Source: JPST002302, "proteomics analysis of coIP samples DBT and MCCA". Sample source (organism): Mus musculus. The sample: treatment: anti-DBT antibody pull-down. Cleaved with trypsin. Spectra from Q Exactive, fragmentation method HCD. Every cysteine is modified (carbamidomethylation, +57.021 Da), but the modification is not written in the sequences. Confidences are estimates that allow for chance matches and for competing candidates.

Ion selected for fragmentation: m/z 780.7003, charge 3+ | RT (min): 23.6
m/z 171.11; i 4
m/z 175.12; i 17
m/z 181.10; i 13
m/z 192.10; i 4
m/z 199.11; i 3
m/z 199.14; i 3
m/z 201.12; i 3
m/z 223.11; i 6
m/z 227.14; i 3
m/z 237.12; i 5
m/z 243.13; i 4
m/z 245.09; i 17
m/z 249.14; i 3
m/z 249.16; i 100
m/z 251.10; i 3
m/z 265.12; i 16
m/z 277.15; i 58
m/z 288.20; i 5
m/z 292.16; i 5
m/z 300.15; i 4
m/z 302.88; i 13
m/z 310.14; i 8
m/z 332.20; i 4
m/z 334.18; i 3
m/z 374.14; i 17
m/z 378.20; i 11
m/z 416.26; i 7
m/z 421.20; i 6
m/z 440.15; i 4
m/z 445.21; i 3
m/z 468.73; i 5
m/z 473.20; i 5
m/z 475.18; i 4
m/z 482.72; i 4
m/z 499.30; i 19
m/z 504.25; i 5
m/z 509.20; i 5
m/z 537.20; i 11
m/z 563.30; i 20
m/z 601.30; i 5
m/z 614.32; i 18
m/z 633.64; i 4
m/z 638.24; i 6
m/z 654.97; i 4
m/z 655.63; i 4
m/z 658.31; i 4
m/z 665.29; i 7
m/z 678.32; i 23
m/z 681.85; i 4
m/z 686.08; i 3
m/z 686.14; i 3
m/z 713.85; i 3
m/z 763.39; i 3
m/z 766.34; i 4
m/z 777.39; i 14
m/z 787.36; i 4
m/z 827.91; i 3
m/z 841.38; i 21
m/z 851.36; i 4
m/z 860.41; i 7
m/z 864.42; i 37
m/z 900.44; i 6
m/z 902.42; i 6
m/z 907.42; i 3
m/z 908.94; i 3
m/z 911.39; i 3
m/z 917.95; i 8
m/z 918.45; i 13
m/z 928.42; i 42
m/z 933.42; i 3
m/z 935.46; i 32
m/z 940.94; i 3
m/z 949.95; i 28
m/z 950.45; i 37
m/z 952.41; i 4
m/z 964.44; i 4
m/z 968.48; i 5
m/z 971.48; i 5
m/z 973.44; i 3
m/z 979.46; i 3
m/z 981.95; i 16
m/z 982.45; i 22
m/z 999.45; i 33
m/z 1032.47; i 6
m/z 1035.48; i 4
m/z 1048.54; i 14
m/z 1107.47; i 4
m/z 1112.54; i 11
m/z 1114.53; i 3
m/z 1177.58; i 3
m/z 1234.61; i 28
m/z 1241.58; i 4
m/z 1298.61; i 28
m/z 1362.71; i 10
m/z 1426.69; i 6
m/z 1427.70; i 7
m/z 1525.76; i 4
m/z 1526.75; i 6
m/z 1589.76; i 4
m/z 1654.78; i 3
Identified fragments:
internal-TP-28 171.11
y(1) 175.12
internal-TP-18 181.10
internal-TP 199.11
internal-SY-28 223.11
internal-YT-28 237.12
internal-EL 243.13
internal-PM[Oxidation] 245.09
a(2) 249.16
internal-SY 251.10
internal-YT 265.12
b(2) 277.15
y(2) 288.20
internal-YK 292.16
internal-GEL 300.15
internal-PM[Oxidation]E 374.14
b(3) 378.20
y(3) 416.26
y(6)(2+) 421.20
internal-M[Oxidation]EY 440.15
internal-TPM[Oxidation]E 475.18
y(4)-64 499.30
internal-YTPM[Oxidation] 509.20
internal-PM[Oxidation]EY 537.20
y(4) 563.30
y(5)-64 614.32
y(16)(3+) 654.97
internal-PM[Oxidation]EYK 665.29
y(5) 678.32
y(12)-64(2+) 681.85
y(12)(2+) 713.85
y(6)-64 777.39
y(6) 841.38
y(7)-64 864.42
y(7)-17 911.39
y(7) 928.42
y(15)(2+) 933.42
y(8)-64 935.46
y(16)-64(2+) 949.95
y(16)-64(2+) iso1 950.45
y(16)(2+) 981.95
y(16)(2+) iso1 982.45
y(8) 999.45
y(17)(2+) 1032.47
y(9)-64 1048.54
y(9) 1112.54
y(10)-64 1177.58
y(11)-64 1234.61
y(10) 1241.58
y(11) 1298.61
y(12) 1426.69
y(12) iso1 1427.70
y(13)-64 1525.76
y(13)-64 iso1 1526.75
y(13) 1589.76
Top candidate: IYTPM[Oxidation]EYKGELASYDM[Oxidation]QLR (99%)
Precursor error: -1.0 ppm; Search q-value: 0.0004; Protein match: Isocitrate dehydrogenase [NAD] subunit, mitochondrial (Idh3b, Q91VA7); Species: Mus musculus